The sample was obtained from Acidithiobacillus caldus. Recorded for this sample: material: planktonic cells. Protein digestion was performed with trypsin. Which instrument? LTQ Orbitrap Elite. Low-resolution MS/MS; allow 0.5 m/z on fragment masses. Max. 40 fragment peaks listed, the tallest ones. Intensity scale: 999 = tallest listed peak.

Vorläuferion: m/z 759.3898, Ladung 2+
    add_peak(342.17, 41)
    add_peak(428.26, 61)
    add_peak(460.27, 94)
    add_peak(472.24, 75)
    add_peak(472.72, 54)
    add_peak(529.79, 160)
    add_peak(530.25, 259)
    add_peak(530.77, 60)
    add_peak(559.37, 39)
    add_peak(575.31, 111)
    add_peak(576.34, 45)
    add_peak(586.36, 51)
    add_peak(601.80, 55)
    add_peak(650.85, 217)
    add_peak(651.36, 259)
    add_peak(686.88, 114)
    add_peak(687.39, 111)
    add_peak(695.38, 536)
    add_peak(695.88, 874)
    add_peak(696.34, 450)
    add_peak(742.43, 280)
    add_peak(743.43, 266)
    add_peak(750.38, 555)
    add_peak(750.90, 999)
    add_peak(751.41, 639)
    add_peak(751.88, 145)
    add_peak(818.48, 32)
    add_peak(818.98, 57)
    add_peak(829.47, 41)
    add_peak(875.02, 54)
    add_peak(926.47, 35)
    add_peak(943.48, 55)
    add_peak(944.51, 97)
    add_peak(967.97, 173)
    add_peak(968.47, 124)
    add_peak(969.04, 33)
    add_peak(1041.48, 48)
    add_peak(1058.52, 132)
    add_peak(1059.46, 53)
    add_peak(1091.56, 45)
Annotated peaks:
460.27 → y4
575.31 → y5
428.26 → b4
559.37 → b5
943.48 → b8
1058.52 → b9
529.79 → b9^2
650.85 → b11^2
829.47 → y7-NH3
926.47 → b8-NH3
1041.48 → b9-NH3
750.38 → precursor-H2O^2
576.34 → y5+i
1059.46 → b9+i
Peptide: RAAEMLRDDLEAK
Certainty: very high
Chemical formula: C62H108N20O22S | Theoretical neutral mass: 1516.7668 Da | Bonds covered: 5 of 12 | Protein: Flagellar motor switch protein FliG (BAE27_04705, A0A1E7YPB6) | Position in protein: 286-298 | Observed mass: 1516.765 Da | Order taken from the database: R1-E4, L6-D8, L10-E11, A12-K13